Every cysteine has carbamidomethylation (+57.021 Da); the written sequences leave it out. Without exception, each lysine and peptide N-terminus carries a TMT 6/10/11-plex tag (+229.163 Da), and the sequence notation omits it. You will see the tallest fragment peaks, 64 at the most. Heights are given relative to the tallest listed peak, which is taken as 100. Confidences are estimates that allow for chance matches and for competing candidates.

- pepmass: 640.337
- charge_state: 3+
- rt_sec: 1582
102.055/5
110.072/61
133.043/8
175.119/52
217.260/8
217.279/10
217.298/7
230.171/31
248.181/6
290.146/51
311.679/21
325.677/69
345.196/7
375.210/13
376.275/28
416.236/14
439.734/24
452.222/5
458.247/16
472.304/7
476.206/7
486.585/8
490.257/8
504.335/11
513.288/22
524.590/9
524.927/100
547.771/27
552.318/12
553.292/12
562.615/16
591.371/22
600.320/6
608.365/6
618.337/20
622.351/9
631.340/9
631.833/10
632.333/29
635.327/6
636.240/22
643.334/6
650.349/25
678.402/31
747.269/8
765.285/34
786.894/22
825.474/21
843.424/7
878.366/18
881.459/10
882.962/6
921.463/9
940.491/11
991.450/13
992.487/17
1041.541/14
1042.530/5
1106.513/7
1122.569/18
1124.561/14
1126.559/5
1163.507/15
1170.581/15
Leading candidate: DAPHVETDFSSQK
Match probability: 99%
Mods: only the fixed ones
Molecular formula: C78[13C]8H133N19[15N]2O28
Calculated monoisotopic mass: 1917.9838 Da
Cleavages seen: 12 of 12
Protein: Angiopoietin-1 (Angpt1, O35460)
Organism: Rattus norvegicus
Explained peaks: 376.275: y1 | 504.335: y2 | 591.371: y3 | 678.402: y4 | 825.474: y5 | 940.491: y6 | 1041.541: y7 | 1170.581: y8 | 635.327: y9^2 | 345.196: b1 | 416.236: b2 | 513.288: b3 | 650.349: b4 | 325.677: b4^2 | 375.210: b5^2 | 439.734: b6^2 | 490.257: b7^2 | 547.771: b8^2 | 632.333: b4-18 | 622.351: a4 | 102.055: immonium E | 110.072: immonium H | 230.171: cleaved tag

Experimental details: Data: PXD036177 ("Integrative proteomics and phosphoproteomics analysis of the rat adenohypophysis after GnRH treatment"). The material is from Rattus norvegicus. The study asks how gonadotropin-releasing hormone (GnRH) stimulation changes protein abundance and protein phosphorylation in the rat adenohypophysis, in relation to FSH synthesis and secretion. Male rats received a GnRH analog (gonadorelin) or served as negative controls, three pooled replicates per group. Samples were TMT-labelled, combined, fractionated by high-pH HPLC and analysed for the proteome and an IMAC-enriched phosphoproteome. Conditions of this sample: material: adenohypophysis; multiplexed conditions: negative control and GnRH (gonadorelin) treated. Protein digestion was performed with trypsin. Instrument: Q Exactive HF (fragmentation by HCD).